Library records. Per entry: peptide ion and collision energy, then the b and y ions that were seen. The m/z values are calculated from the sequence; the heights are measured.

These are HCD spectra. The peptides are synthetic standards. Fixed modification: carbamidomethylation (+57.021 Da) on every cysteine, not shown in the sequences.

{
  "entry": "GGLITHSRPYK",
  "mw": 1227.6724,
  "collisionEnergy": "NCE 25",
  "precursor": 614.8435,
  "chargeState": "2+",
  "peak_list": [[147.1128, 9, "y1"], [228.1343, 55, "b3"], [310.1761, 3, "y2"], [341.2183, 18, "b4"], [394.2141, 11, "y6++"], [407.2289, 35, "y3"], [411.7327, 3, "b8++"], [442.2660, 20, "b5"], [444.7379, 47, "y7++"], [460.2591, 3, "b9++"], [501.2800, 51, "y8++"], [541.7907, 28, "b10++"], [557.8220, 21, "y9++"], [563.3300, 13, "y4"], [579.3250, 19, "b6"], [586.3328, 5, "y10++"], [650.3621, 54, "y5"], [666.3569, 10, "b7"], [787.4210, 64, "y6"], [822.4581, 34, "b8"], [888.4686, 100, "y7"], [1001.5527, 14, "y8"], [1082.5741, 7, "b10"]]
}

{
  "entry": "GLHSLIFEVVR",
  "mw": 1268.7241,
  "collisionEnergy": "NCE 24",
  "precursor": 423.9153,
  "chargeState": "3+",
  "peak_list": [[175.1190, 18, "y1"], [187.1315, 4, "y3++"], [251.6528, 1, "y4++"], [274.1874, 25, "y2"], [308.1717, 4, "b3"], [311.1896, 3, "b6++"], [325.1870, 40, "y5++"], [373.2558, 81, "y3"], [381.7291, 2, "y6++"], [384.7238, 3, "b7++"], [395.2037, 7, "b4"], [449.2451, 3, "b8++"], [502.2984, 100, "y4"], [508.2878, 38, "b5"], [621.3719, 60, "b6"], [649.3668, 76, "y5"], [762.4509, 1, "y6"], [768.4403, 11, "b7"], [897.4828, 7, "b8"]]
}

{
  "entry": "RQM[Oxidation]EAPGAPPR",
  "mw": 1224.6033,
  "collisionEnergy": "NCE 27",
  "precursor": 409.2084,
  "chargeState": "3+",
  "peak_list": [[175.1190, 4, "y1"], [185.1159, 2, "y3++"], [216.6048, 10, "b3++"], [220.6344, 1, "y4++"], [272.1717, 2, "y2"], [281.1261, 21, "b4++"], [285.1670, 6, "b2"], [297.6715, 53, "y6++"], [316.6447, 3, "b5++"], [333.1901, 1, "y7++"], [365.1711, 1, "b6++"], [369.2245, 22, "y3"], [393.6818, 1, "b7++"], [432.2024, 17, "b3"], [440.2616, 8, "y4"], [497.2831, 35, "y5"], [535.2584, 1, "y10++"], [561.2449, 60, "b4"], [594.3358, 100, "y6"], [632.2820, 31, "b5"], [665.3729, 1, "y7"], [786.3563, 5, "b7"], [857.3934, 1, "b8"]]
}

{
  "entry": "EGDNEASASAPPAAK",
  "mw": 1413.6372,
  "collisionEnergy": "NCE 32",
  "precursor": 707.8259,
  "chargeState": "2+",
  "peak_list": [[147.1128, 7, "y1"], [218.1499, 6, "y2"], [302.0983, 3, "b3"], [386.2398, 12, "y4"], [416.1412, 5, "b4"], [483.2926, 100, "y5"], [545.1838, 8, "b5"], [554.3297, 19, "y6"], [616.2209, 5, "b6"], [641.3617, 30, "y7"], [712.3988, 29, "y8"], [799.4308, 57, "y9"], [870.4680, 47, "y10"], [999.5106, 12, "y11"], [1113.5535, 4, "y12"]]
}

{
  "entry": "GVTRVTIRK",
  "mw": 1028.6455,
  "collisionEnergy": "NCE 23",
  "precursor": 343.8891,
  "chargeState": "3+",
  "peak_list": [[147.1128, 100, "y1"], [257.1608, 18, "b5++"], [258.1448, 24, "b3"], [386.7612, 17, "y6++"], [442.2773, 38, "b8++"], [486.8193, 7, "y8++"]]
}

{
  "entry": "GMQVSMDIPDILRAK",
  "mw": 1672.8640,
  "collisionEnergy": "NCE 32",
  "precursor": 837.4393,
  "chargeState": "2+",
  "peak_list": [[147.1128, 3, "y1"], [189.0692, 12, "b2"], [218.1499, 1, "y2"], [317.1278, 61, "b3"], [374.2510, 5, "y3"], [406.7531, 1, "y7++"], [416.1962, 12, "b4"], [487.3351, 7, "y4"], [503.2282, 7, "b5"], [600.4191, 22, "y5"], [629.8448, 4, "y11++"], [634.2687, 2, "b6"], [679.3790, 3, "y12++"], [715.4461, 3, "y6"], [743.4083, 5, "y13++"], [749.2957, 4, "b7"], [808.9286, 1, "y14++"], [812.4988, 100, "y7"], [862.3798, 3, "b8"], [925.5829, 41, "y8"], [1040.6099, 32, "y9"], [1171.6504, 23, "y10"], [1258.6824, 66, "y11"], [1357.7509, 19, "y12"]]
}

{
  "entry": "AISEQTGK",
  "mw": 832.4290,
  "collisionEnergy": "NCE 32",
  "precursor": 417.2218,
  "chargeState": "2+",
  "peak_list": [[147.1128, 13, "y1"], [185.1284, 15, "b2"], [204.1343, 11, "y2"], [305.1819, 25, "y3"], [325.1612, 1, "y6++"], [433.2405, 11, "y4"], [562.2831, 6, "y5"], [649.3151, 100, "y6"], [762.3992, 3, "y7"]]
}

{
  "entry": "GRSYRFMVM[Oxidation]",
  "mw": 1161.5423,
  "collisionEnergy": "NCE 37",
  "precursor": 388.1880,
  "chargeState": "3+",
  "peak_list": [[166.0532, 44, "y1"], [214.1299, 6, "b2"], [265.1216, 2, "y2"], [301.1619, 6, "b3"], [310.6668, 100, "b5++"], [384.2010, 27, "b6++"], [449.7213, 19, "b7++"], [464.2252, 10, "b4"], [767.3947, 3, "b6"], [898.4352, 4, "b7"]]
}

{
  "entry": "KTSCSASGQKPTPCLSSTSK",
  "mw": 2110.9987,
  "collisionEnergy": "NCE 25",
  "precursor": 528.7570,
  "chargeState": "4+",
  "peak_list": [[147.1128, 3, "y1"], [230.1499, 2, "b2"], [234.1448, 3, "y2"], [239.1099, 1, "b4++"], [255.1319, 5, "y5++"], [282.6259, 5, "b5++"], [311.6740, 4, "y6++"], [317.1819, 1, "b3"], [318.1445, 7, "b6++"], [335.1925, 5, "y3"], [361.6605, 10, "b7++"], [390.1713, 1, "b8++"], [422.2245, 16, "y4"], [440.2157, 35, "y8++"], [444.2188, 3, "b13+++"], [445.2309, 1, "y12+++"], [477.2126, 7, "b4"], [493.2487, 7, "y14+++"], [497.5624, 2, "b14+++"], [509.2566, 80, "y5"], [516.9277, 1, "y15+++"], [518.2480, 2, "b10++"], [539.2659, 2, "y10++"], [564.2446, 25, "b5"], [566.7744, 3, "b11++"], [593.2784, 1, "b17+++"], [603.3134, 7, "y11++"], [617.2982, 57, "b12++"], [622.3406, 50, "y6"], [628.2926, 2, "y18+++"], [635.2817, 24, "b6"], [665.8246, 7, "b13++"], [667.3427, 4, "y12++"], [695.8534, 40, "y13++"], [722.3138, 6, "b7"], [739.3694, 100, "y14++"], [745.8400, 41, "b14++"], [774.8879, 9, "y15++"], [779.3352, 2, "b8"], [782.3713, 14, "y7"], [802.3820, 8, "b15++"], [818.4040, 2, "y16++"], [879.4241, 8, "y8"], [907.3938, 5, "b9"], [1077.5245, 10, "y10"]]
}